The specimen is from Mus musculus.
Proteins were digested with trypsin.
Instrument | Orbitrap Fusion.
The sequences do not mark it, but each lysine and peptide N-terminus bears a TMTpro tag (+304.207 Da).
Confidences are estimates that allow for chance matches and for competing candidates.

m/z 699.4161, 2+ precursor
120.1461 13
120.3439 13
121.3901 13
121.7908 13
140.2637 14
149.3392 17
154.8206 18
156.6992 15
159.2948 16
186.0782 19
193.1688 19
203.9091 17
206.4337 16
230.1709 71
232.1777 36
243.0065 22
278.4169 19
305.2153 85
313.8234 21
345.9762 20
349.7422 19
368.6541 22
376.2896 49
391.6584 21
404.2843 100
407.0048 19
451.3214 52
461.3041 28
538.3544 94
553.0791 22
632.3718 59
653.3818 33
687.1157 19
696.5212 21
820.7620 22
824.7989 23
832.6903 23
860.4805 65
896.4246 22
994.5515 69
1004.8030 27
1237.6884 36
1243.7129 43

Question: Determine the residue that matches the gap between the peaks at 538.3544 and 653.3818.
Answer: It works out to 115.0274, which fits aspartate (D) (residue mass 115.0269).

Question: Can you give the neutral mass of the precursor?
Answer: Mass (neutral) 1396.818 Da, computed as (m/z − 1.00728) × 2.

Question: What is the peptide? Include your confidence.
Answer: VGGNLDSK [very strong, 99%]

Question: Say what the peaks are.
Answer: 305.2153 cleaved tag; 376.2896 a(1); 404.2843 b(1); 451.3214 y(1); 461.3041 b(2); 538.3544 y(2); 632.3718 b(4); 653.3818 y(3); 860.4805 b(6); 994.5515 y(7)